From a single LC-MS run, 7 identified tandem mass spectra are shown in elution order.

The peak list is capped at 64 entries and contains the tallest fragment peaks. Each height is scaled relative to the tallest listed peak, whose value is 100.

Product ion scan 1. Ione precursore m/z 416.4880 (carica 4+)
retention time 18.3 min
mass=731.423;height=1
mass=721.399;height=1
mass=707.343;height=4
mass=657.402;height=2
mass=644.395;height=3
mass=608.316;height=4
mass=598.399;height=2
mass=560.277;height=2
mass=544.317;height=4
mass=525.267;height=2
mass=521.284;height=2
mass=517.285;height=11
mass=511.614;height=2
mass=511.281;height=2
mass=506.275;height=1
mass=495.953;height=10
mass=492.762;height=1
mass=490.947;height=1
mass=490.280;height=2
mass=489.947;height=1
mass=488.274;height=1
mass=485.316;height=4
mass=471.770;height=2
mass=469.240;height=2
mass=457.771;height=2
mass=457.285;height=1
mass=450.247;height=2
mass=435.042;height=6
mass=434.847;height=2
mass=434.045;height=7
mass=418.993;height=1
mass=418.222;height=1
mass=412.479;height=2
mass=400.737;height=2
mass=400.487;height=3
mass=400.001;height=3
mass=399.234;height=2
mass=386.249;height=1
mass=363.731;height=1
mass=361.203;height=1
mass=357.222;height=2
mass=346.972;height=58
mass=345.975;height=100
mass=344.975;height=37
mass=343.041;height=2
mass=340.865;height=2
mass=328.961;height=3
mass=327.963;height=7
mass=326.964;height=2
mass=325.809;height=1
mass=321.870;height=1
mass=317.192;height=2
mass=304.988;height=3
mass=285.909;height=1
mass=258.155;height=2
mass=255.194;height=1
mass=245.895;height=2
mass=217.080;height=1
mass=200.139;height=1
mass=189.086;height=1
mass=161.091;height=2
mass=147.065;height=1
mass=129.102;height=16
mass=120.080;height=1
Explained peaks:
  450.247 y_3 +KM[Oxidation]R
  521.284 y_4 +A
  608.316 y_5 +S
  721.399 y_6 +L
  361.203 y_6 2+
  469.240 y_8 2+ +SE
  488.274 y_12 3+
  517.285 y_13 3+ +S
  357.222 b_3 +ISR
  598.399 b_5 +IK
  200.139 b_5 3+
  363.731 b_6 2+ +Q
  471.770 b_8 2+ +SE
  258.155 y_2-CH4SO
  386.249 y_3-CH4SO
  457.285 y_4-CH4SO
  544.317 y_5-CH4SO
  657.402 y_6-CH4SO
  400.487 parent-CH4SO 4+
  400.737 parent-CH4SO 4+ M+1
Likeliest peptide: ISRIKQSELSAKM[Oxidation]R
Chance of being right: 90%
Could also be: none found
Modifications: oxidation on M13
Mass error: -1.1 ppm
Explained intensity: 14%
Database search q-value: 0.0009

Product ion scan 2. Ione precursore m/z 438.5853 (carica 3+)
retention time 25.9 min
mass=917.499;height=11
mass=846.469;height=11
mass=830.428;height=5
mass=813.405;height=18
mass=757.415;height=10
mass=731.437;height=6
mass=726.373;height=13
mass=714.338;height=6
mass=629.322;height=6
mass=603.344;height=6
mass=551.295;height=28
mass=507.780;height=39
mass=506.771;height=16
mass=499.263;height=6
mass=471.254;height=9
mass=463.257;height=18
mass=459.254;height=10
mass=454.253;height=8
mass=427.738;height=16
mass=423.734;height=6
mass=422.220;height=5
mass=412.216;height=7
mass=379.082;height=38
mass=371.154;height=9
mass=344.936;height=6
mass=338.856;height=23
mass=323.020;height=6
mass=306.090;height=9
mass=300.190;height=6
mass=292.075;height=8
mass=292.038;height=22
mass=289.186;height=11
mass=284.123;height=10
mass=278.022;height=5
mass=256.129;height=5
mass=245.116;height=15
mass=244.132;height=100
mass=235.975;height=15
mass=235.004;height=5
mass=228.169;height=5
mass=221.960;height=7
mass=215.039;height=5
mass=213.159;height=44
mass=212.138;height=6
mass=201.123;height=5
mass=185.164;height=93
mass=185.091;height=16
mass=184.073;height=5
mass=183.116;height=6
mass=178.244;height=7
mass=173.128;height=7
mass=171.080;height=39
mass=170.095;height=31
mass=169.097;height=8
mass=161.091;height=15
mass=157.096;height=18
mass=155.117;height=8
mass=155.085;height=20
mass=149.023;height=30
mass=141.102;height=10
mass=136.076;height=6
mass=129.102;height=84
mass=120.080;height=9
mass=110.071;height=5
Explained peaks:
  161.091 y_2 +AA
  289.186 y_3 +K
  603.344 y_6 +TNV
  731.437 y_7 +K
  846.469 y_8 +D
  423.734 y_8 2+
  917.499 y_9 +A
  459.254 y_9 2+
  507.780 y_10 2+ +P
  338.856 y_10 3+
  551.295 y_11 2+ +S
  213.159 b_2 +VL
  300.190 b_3 +S
  499.263 y_10-NH3 2+
  185.164 a_2
  256.129 int SPA
  284.123 int PAD
  371.154 int SPAD
  412.216 int PADK
Likeliest peptide: VLSPADKTNVKAA
Chance of being right: 99%
Could also be: none found
Modifications: none
Mass error: -0.8 ppm
Explained intensity: 33%
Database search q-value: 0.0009

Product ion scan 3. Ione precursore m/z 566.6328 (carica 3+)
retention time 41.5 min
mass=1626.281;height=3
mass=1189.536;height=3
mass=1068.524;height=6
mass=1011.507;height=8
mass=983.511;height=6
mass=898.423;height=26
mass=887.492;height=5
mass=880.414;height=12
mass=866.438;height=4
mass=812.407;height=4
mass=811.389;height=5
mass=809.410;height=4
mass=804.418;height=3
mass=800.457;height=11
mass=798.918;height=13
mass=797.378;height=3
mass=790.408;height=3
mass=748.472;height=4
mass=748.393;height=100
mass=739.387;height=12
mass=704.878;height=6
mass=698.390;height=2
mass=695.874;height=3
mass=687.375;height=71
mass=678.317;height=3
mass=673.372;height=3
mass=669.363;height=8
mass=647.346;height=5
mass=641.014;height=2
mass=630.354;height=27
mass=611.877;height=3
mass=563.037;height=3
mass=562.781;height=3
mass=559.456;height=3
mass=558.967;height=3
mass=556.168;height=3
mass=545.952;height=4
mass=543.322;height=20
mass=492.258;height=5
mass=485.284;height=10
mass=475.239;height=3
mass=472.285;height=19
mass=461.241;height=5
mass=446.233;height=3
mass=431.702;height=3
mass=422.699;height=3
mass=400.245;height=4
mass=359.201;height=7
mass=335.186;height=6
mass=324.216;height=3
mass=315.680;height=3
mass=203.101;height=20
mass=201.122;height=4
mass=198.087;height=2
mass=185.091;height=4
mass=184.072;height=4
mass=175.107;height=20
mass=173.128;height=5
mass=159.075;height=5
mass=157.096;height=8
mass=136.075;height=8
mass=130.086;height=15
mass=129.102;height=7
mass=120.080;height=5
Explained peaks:
  359.201 y_3 +RPS
  472.285 y_4 +L
  543.322 y_5 +A
  630.354 y_6 +S
  315.680 y_6 2+
  687.375 y_7 +G
  800.457 y_8 +L
  887.492 y_9 +S
  704.878 y_13 2+
  798.918 y_15 2+ +TS
  203.101 b_2 +TT
  811.389 b_7
  898.423 b_8 +S
  1011.507 b_9 +L
  1068.524 b_10 +G
  748.393 b_14 2+
  669.363 y_7-H2O
  335.186 y_7-H2O 2+
  695.874 y_13-H2O 2+
  790.408 y_15-NH3 2+
  185.091 b_2-H2O
  880.414 b_8-H2O
  739.387 b_14-H2O 2+
  175.107 a_2
  983.511 a_9
  159.075 int SA
  173.128 int SL-CO
  201.122 int SL
  446.233 int TSTR
  136.075 Imm-Y
Likeliest peptide: TTSTRTYSLGSALRPS
Chance of being right: 99%
Could also be: none found
Modifications: none
Mass error: +1.3 ppm
Explained intensity: 76%
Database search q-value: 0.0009

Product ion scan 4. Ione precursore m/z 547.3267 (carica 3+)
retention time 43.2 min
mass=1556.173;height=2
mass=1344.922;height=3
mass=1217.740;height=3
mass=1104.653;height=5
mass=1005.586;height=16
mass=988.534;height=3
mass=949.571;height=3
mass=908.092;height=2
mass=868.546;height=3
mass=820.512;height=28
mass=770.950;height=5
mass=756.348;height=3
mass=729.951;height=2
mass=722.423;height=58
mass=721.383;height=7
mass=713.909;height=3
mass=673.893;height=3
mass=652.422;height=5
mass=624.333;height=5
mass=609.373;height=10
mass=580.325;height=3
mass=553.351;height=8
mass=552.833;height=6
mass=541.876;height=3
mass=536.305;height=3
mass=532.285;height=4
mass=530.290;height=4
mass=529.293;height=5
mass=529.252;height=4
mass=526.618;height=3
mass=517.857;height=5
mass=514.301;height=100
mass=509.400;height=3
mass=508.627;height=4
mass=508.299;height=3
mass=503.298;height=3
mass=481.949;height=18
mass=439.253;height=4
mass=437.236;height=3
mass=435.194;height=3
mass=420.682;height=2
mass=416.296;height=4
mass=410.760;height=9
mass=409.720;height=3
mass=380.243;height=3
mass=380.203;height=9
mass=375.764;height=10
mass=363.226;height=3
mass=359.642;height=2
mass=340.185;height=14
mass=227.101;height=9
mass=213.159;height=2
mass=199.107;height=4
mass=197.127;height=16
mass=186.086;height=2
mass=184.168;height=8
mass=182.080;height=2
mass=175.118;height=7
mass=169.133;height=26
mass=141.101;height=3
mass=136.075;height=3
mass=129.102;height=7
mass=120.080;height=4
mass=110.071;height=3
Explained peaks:
  175.118 y_1 +R
  416.296 y_3 +LK
  553.351 y_4 +H
  652.422 y_5 +V
  820.512 y_7 +PA
  410.760 y_7 2+
  1005.586 y_9 +GQ
  503.298 y_9 2+
  1104.653 y_10 +V
  552.833 y_10 2+
  1217.740 y_11 +L
  609.373 y_11 2+
  673.893 y_12 2+ +E
  722.423 y_13 2+ +P
  481.949 y_13 3+
  770.950 y_14 2+ +P
  514.301 y_14 3+
  197.127 b_2 +VP
  536.305 b_5 +PEL
  988.534 b_10
  713.909 y_13-NH3 2+
  169.133 a_2
  186.086 int GQ
  199.107 int PE-CO
  213.159 int LV
  227.101 int PE
  340.185 int PEL
  437.236 int PPEL
  439.253 int PELV
  624.333 int PELVGQ
  110.071 Imm-H
Likeliest peptide: VPPELVGQPAVHLKR
Chance of being right: 99%
Could also be: none found
Modifications: none
Mass error: +0.8 ppm
Explained intensity: 75%
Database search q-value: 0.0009

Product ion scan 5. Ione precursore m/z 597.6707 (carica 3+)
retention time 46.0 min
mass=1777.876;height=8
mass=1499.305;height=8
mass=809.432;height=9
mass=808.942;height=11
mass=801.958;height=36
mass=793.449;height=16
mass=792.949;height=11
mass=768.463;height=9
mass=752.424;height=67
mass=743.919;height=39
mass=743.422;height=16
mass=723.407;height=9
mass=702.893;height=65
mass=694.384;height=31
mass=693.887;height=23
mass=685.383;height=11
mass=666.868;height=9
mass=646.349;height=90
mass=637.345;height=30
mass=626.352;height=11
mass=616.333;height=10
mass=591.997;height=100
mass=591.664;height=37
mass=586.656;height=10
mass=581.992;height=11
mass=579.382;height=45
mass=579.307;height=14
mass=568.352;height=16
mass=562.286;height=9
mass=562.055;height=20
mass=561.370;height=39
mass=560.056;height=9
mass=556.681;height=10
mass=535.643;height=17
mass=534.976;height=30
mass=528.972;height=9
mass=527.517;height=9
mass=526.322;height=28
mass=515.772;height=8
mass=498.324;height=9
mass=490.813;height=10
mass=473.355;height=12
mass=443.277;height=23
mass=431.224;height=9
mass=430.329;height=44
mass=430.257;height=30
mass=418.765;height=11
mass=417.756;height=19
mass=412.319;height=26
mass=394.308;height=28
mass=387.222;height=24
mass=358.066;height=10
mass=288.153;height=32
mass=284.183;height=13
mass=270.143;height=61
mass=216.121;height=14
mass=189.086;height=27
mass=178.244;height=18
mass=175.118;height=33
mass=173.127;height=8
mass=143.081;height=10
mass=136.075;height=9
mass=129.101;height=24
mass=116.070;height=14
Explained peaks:
  175.118 y_1 +R
  443.277 y_6 2+
  646.349 y_10 2+
  702.893 y_11 2+ +L
  752.424 y_12 2+ +V
  801.958 y_13 2+ +V
  534.976 y_13 3+
  189.086 b_2 +ST
  288.153 b_3 +V
  387.222 b_4 +V
  808.942 b_14 2+
  637.345 y_10-H2O 2+
  693.887 y_11-H2O 2+
  694.384 y_11-NH3 2+
  743.422 y_12-H2O 2+
  792.949 y_13-H2O 2+
  793.449 y_13-NH3 2+
  270.143 b_3-H2O
  591.664 parent-H2O 3+
  591.997 parent-NH3 3+
  136.075 Imm-Y
  809.432 b_14 2+ M+1
Likeliest peptide: STVVLGAYDLRRRER
Chance of being right: 90%
Could also be: none found
Modifications: none
Mass error: -0.5 ppm
Explained intensity: 54%
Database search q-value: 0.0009

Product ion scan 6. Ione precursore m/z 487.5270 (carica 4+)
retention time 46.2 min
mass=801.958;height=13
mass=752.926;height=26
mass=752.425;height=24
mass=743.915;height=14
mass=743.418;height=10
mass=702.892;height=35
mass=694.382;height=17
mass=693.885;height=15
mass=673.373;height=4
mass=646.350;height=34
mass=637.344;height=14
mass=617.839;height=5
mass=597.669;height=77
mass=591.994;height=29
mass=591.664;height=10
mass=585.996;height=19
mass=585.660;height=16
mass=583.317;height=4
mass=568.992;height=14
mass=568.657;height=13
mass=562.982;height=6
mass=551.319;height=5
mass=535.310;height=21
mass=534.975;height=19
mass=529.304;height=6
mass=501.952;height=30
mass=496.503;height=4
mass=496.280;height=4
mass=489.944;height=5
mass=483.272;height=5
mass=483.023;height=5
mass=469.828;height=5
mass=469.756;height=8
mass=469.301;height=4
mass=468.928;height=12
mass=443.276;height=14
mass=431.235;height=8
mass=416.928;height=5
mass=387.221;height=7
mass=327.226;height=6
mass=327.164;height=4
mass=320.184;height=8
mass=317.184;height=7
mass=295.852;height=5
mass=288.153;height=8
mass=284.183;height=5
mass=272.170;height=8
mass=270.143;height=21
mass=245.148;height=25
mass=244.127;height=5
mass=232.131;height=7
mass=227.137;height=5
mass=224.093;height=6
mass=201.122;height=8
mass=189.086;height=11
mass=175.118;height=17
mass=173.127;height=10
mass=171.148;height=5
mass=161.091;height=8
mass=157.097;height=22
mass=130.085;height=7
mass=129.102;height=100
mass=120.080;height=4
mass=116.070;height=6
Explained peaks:
  175.118 y_1 +R
  443.276 y_6 2+
  295.852 y_6 3+
  617.839 y_9 2+ +AYD
  646.350 y_10 2+ +G
  431.235 y_10 3+
  702.892 y_11 2+ +L
  468.928 y_11 3+
  752.425 y_12 2+ +V
  501.952 y_12 3+
  801.958 y_13 2+ +V
  534.975 y_13 3+
  568.657 y_14 3+ +T
  597.669 y_15 3+ +S
  157.097 b_2 +GV
  244.127 b_3 +S
  591.664 b_16 3+
  637.344 y_10-H2O 2+
  693.885 y_11-H2O 2+
  694.382 y_11-NH3 2+
  743.418 y_12-H2O 2+
  743.915 y_12-NH3 2+
  327.164 b_4-H2O
  129.102 a_2
  483.023 parent-H2O 4+
  483.272 parent-NH3 4+
  161.091 int ST-CO
  173.127 int TV-CO
  189.086 int ST
  201.122 int TV
  270.143 int VST-H2O
  288.153 int VST
  387.221 int VSTV
  469.301 int RRR
  535.310 y_13 3+ M+1
  568.992 y_14 3+ M+1
  752.926 y_12 2+ M+1
Likeliest peptide: GVSTVVLGAYDLRRRER
Chance of being right: 99%
Could also be: none found
Modifications: none
Mass error: -1.1 ppm
Explained intensity: 75%
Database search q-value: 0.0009

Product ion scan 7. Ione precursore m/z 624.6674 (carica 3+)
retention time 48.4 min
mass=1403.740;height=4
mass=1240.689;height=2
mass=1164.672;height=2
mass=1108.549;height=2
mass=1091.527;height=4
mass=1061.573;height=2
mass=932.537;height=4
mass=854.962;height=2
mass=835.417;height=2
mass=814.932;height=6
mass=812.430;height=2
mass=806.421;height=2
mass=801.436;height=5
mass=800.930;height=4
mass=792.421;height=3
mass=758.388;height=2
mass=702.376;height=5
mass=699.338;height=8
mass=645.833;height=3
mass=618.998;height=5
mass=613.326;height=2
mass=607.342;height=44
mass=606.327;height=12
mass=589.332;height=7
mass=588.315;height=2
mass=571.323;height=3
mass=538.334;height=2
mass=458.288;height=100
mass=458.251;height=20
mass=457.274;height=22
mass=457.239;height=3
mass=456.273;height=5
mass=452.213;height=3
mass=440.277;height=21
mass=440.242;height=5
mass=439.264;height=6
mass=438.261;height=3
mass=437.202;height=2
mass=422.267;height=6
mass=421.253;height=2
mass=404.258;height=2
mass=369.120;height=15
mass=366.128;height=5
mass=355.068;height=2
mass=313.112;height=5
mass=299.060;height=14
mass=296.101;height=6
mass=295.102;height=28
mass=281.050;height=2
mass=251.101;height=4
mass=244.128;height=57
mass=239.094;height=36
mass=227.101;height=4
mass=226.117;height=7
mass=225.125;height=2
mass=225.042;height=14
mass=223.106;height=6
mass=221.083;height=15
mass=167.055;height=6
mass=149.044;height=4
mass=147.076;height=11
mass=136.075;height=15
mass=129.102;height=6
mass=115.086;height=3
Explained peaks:
  147.076 y_1 +Q
  244.128 y_2 +P
  854.962 y_16 2+
  251.101 b_2 +YS
  366.128 b_3 +D
  835.417 b_7
  1091.527 b_10 +NAA
  645.833 b_12 2+ +KA
  1403.740 b_13 +L
  702.376 b_13 2+
  814.932 b_15 2+ +PQ
  226.117 y_2-H2O
  227.101 y_2-NH3
  452.213 y_4-NH3
  806.421 b_15-NH3 2+
  223.106 a_2
  136.075 Imm-Y
Likeliest peptide: YSDVEKLNAAKALPQPQ
Chance of being right: 99%
Could also be: none found
Modifications: none
Mass error: +0.8 ppm
Explained intensity: 23%
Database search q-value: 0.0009

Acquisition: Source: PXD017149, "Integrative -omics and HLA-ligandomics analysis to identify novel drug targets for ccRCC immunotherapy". Taxonomy: Homo sapiens. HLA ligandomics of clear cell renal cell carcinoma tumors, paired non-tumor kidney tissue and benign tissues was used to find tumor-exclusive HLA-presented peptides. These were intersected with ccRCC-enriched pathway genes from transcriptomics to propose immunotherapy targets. Recorded for this sample: material: tumor tissue; clinical group: clear cell renal cell carcinoma; extract: HLA class II peptides (Tü39 and L243 immunoprecipitation). Peptides analyzed as is, no protease digest. Fragment spectra were generated by HCD and measured on LTQ Orbitrap.